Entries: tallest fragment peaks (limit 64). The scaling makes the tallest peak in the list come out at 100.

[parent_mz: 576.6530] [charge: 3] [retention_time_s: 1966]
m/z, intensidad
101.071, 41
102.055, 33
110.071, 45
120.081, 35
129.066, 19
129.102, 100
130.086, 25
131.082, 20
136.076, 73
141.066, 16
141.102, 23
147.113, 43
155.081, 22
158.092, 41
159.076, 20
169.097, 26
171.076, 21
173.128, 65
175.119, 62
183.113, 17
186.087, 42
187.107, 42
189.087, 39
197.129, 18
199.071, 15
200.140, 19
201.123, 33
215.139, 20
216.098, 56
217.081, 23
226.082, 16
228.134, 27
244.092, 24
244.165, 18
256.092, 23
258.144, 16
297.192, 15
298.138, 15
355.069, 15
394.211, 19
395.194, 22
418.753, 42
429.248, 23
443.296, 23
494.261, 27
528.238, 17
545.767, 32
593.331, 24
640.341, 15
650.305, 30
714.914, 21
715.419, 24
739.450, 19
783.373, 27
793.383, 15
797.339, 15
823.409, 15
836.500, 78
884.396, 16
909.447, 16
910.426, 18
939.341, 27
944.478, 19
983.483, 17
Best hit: NANPPAEVVPPQAPAKK
Assignment confidence: good, 90%
Also possible: none close
Modified residues: none
Calculated monoisotopic mass: 1726.9366 Da
Bonds covered: 7 of 16
Taxon: Drosophila melanogaster
Residues whose order the peaks leave open: N1-A2, P4-V8, P11-A13, P14-K16
Assignments: 129.102 is y1-18, 836.500 is y8, 147.113 is y1, 186.087 is b2, 418.753 is y8^2+, 101.071 is Q immonium, 158.092 is a2, 102.055 is E immonium, 130.086 is y1-17, 715.419 is y14^2+ iso1, 443.296 is y4, 714.914 is y14^2+, 739.450 is y7, 793.383 is b8

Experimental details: The sample derives from Drosophila melanogaster. Proteins were cut into peptides with trypsin. The instrument was Q Exactive, and the fragmentation method was HCD.